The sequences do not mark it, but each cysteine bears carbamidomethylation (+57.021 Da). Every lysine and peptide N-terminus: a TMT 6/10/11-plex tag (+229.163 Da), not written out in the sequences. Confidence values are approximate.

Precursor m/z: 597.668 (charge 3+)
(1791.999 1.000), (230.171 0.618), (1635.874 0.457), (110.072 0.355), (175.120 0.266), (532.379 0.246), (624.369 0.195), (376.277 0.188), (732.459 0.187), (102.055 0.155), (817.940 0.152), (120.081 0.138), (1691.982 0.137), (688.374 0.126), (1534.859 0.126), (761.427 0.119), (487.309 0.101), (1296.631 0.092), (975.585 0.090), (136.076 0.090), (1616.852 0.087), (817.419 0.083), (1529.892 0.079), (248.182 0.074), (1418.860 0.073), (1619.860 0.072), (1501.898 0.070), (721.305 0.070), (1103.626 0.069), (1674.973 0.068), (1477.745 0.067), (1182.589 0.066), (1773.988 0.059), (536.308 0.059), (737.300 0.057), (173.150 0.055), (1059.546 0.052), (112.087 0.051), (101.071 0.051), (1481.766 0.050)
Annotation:
175.120	y1 +R
732.459	y4 +KAE
817.419	b5
1059.546	b7 +EL
102.055	imm E
112.087	imm R-NH3
230.171	whole tag
Ranking:
  EEEISELKAER - probable
Modified residues: only the fixed ones | Molecular formula: C71[13C]8H133N17[15N]2O27 | Theoretical neutral mass: 1789.9827 Da | Intensity explained: 23% | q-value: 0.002 | Measured neutral mass: 1789.982 Da | Order not fixed by the main ion series: E1-S5, E6-L7, K8-E10

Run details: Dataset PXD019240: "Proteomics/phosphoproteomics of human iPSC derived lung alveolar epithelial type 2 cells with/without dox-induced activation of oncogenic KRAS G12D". Sample source (organism): Homo sapiens. Sample conditions: strain: iPSC line with NKX2-1 GFP and SFTPC tdTomato reporters; material: iPSC-derived alveolar epithelial type 2 cells; genotype: doxycycline-inducible KRAS G12D in AAVS1; extract: whole proteome; tmt mix: doxycycline vs vehicle. Proteolytic enzyme: trypsin. MS instrument: Q Exactive HF-X. The software merged each recognised isotope cluster into one peak at charge 1.